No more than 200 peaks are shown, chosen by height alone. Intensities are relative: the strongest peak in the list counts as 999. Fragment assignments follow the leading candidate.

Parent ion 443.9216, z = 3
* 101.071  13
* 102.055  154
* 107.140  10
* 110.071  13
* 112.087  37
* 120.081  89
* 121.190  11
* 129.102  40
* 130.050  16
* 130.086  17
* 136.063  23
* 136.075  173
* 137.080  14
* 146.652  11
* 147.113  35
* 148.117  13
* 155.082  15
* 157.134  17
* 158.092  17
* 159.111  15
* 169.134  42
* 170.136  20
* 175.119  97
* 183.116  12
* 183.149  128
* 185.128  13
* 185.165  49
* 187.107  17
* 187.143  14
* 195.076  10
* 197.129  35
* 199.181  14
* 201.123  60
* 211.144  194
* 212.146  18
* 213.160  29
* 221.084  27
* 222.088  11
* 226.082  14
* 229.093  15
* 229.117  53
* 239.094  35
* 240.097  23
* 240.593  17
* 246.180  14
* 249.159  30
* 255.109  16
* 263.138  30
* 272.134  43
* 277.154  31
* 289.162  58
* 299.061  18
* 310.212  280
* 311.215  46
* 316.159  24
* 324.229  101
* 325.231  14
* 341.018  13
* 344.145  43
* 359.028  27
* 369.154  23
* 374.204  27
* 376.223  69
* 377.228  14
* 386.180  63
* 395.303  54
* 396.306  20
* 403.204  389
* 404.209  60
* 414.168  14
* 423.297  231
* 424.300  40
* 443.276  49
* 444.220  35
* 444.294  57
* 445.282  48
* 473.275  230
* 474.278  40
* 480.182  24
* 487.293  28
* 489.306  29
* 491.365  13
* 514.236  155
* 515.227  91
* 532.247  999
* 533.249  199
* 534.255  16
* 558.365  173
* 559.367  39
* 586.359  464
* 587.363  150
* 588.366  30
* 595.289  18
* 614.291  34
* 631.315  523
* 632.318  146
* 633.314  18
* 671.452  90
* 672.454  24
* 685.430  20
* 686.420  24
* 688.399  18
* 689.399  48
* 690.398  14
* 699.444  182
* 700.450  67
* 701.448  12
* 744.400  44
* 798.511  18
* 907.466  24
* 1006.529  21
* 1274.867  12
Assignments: 175.119 -> y1 +R; 289.162 -> y2 +N; 403.204 -> y3 +N; 532.247 -> y4 +E; 631.315 -> y5 +V; 316.159 -> y5(2+); 744.400 -> y6 +I; 907.466 -> y7 +Y; 1006.529 -> y8 +V; 211.144 -> b2 +LP; 324.229 -> b3 +I; 423.297 -> b4 +V; 586.359 -> b5 +Y; 699.444 -> b6 +I; 798.511 -> b7 +V; 158.092 -> y1-NH3; 272.134 -> y2-NH3; 386.180 -> y3-NH3; 514.236 -> y4-H2O; 614.291 -> y5-NH3; 183.149 -> a2; 395.303 -> a4; 558.365 -> a5; 671.452 -> a6; 185.165 -> int(IV-CO); 201.123 -> int(VE-CO); 213.160 -> int(IV); 229.093 -> int(NN); 229.117 -> int(VE); 249.159 -> int(YI-CO); 263.138 -> int(VY); 277.154 -> int(YI); 310.212 -> int(PIV); 376.223 -> int(IVY); 473.275 -> int(PIVY); 489.306 -> int(IVYI); 685.430 -> int(PIVYIV); 102.055 -> Imm-E; 112.087 -> Imm-R-NH3; 136.075 -> Imm-Y; 137.080 -> Imm-Y+i; 212.146 -> b2+i; 311.215 -> int(PIV)+i; 325.231 -> b3+i; 377.228 -> int(IVY)+i; 396.306 -> a4+i; 404.209 -> y3+i; 424.300 -> b4+i; 474.278 -> int(PIVY)+i; 533.249 -> y4+i; 534.255 -> y4+2i; 559.367 -> a5+i; 587.363 -> b5+i; 588.366 -> b5+2i; 632.318 -> y5+i; 672.454 -> a6+i; 700.450 -> b6+i; 701.448 -> b6+2i
Proposed peptide: LPIVYIVENNR, 0.99
Elemental formula: C61H100N16O17
Monoisotopic mass: 1328.7452 Da
Precursor error: -1.7 ppm
Intensity explained: 83%
Precursor neutral mass: 1328.743 Da

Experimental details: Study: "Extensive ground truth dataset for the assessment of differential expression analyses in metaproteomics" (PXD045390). Digestion of the proteins employed trypsin. Acquisition details: instrument Orbitrap Exploris 480, fragmentation HCD.